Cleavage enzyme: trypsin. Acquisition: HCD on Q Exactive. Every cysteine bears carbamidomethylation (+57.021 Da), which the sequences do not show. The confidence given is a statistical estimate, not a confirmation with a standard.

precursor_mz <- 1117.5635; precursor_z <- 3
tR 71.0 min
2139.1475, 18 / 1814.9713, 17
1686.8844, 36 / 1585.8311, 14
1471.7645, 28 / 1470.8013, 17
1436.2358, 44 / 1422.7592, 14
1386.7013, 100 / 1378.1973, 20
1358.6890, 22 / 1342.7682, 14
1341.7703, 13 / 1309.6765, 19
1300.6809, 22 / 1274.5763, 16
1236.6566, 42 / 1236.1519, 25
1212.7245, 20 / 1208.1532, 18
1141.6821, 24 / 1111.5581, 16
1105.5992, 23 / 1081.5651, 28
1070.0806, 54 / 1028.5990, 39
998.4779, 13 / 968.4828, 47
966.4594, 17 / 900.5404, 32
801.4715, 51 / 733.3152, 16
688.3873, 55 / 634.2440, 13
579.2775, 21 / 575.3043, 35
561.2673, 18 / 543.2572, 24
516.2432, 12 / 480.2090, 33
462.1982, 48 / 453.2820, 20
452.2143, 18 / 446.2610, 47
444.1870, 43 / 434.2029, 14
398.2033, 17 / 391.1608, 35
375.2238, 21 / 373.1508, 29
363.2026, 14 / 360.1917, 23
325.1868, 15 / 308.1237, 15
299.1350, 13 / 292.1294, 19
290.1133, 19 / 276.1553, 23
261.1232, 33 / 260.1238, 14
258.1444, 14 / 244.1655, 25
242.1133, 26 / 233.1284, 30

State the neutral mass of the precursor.
The value is 3349.669 Da, the product of (m/z − 1.00728) and 3.

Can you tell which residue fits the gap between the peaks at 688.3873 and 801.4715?
The gap comes to 113.0842. The residue that fits is leucine or isoleucine (L/I), residue mass 113.0841.

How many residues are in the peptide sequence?
Residues: 32.

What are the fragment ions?
mz,ion
276.16,y2
375.22,y3
446.26,y4
575.30,y5
688.39,y6
801.47,y7
900.54,y8
1028.60,y9
1141.68,y10
1212.72,y11
1341.77,y12
1470.80,y13
1585.83,y14
1686.88,y15
1814.97,y16
2139.15,y19
1070.08,y19^2
1105.60,y20^2
1236.15,y23^2
1300.68,y24^2
1386.70,y26^2
1436.24,y27^2
1471.76,y28^2
308.12,b3
480.21,b5
579.28,b6
258.14,y2-H2O
1378.20,y26-NH3^2
290.11,b3-H2O
391.16,b4-H2O
462.20,b5-H2O
561.27,b6-H2O
733.32,b8-H2O
452.21,a5
1111.56,precursor-H2O^3
242.11,int. STA-H2O
260.12,int. STA
325.19,int. PNL
453.28,int. PNLK
1236.66,y23^2 M+1
1342.77,y12 M+1

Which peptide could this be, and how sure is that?
1. GYSTAVGDEGGFAPNLKTDEEAIQVILEAVEK (near certain, 99%)

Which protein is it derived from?
Enolase (eno, A3DBQ5, Acetivibrio thermocellus), residues 200 to 231.